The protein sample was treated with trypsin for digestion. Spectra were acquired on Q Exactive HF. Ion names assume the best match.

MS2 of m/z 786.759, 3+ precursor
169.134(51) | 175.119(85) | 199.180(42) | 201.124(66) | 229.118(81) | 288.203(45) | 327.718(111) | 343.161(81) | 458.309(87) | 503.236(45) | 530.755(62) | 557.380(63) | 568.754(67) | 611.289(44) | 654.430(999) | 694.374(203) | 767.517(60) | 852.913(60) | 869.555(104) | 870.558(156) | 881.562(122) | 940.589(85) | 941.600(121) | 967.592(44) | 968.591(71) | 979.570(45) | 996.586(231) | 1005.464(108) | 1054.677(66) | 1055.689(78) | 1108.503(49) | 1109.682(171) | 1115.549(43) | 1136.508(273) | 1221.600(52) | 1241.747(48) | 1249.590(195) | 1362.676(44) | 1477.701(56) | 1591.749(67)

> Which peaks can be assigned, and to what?
175.12 [y_1]; 288.20 [y_2]; 458.31 [y_4]; 557.38 [y_5]; 654.43 [y_6]; 327.72 [y_6++]; 767.52 [y_7]; 881.56 [y_8]; 996.59 [y_9]; 1109.68 [y_10]; 229.12 [b_2]; 1005.46 [b_8]; 503.24 [b_8++]; 1136.51 [b_9]; 568.75 [b_9++]; 1249.59 [b_10]; 1362.68 [b_11]; 1477.70 [b_12]; 1591.75 [b_13]; 852.91 [b_14++]; 979.57 [y_9-NH3]; 201.12 [a_2]; 1221.60 [a_10]; 343.16 [int. LDN]

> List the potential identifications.
IDDEYRVNMILDNLPVAVLR [0.90]

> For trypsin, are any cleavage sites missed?
Yes; the enzyme missed 1, after R6.

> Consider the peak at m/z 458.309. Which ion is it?
That's y_4 at m/z 458.309, in other words the last 4 residues (AVLR), charge 1+.

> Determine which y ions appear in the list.
y1, y2, y4, y5, y6, y7, y8, y9 and y10.